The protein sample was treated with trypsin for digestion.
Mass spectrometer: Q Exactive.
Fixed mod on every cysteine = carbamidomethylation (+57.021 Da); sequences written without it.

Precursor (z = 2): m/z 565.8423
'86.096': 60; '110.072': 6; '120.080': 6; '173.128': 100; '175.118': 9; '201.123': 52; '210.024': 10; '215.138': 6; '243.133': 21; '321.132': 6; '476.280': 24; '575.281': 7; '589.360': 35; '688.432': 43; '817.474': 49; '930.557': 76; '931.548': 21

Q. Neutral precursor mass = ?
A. 1129.670 Da. Working: subtract the proton mass 1.00728 from the m/z, then multiply by 2.

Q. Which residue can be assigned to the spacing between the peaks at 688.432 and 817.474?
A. The interval measures 129.042 and matches glutamate (E), residue mass 129.043.

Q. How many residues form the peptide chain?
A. Residues: 10.

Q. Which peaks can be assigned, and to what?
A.
- 86.096: Imm-L/I
- 173.128: a2
- 175.118: y1
- 201.123: b2
- 215.138: LT internal
- 243.133: LE internal
- 476.280: y4
- 589.360: y5
- 688.432: y6
- 817.474: y7
- 930.557: y8

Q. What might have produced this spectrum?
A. TVLEVLTSIR, 0.99

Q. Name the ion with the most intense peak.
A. m/z 173.128: a2, the first 2 residues (TV), charge 1+, minus CO.